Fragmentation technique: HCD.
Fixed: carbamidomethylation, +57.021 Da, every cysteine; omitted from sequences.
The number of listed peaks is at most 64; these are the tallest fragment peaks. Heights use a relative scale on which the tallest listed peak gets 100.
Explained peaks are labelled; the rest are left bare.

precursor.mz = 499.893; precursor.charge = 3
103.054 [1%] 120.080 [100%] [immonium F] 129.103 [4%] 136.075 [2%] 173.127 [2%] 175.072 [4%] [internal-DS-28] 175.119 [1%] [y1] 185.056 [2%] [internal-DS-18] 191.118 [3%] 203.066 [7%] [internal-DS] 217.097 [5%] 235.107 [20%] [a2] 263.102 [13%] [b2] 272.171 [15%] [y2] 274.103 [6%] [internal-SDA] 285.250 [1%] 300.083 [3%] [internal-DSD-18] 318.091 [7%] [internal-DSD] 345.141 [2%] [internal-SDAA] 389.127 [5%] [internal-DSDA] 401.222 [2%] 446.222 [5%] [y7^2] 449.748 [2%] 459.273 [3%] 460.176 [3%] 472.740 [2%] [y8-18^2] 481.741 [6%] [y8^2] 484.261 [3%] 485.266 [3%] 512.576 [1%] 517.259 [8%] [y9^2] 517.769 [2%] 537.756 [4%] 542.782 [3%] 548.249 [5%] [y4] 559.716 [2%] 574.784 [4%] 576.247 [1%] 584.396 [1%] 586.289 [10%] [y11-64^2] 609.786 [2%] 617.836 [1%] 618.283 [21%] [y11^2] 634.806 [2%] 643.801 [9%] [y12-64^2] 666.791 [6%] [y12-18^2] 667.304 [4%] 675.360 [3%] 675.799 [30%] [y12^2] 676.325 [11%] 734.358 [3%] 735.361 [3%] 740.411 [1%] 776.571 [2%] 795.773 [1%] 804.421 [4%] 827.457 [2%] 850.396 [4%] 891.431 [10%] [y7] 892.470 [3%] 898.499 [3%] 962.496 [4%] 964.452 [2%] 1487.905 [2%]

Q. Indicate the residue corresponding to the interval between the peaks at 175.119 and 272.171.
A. The interval measures 97.052 and matches proline (P), residue mass 97.053.

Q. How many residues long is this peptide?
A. Residues: 13.

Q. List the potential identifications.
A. FDSDAASQKM(ox)EPR
Match confidence: 0.99
Not ruled out: none close

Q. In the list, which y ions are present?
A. y1, y2, y4, y7, y8, y9, y11 and y12.

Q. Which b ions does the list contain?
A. b2.

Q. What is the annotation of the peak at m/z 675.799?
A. The signal at m/z 675.799 is annotated y12^2: the last 12 residues (DSDAASQKMEPR), charge 2+.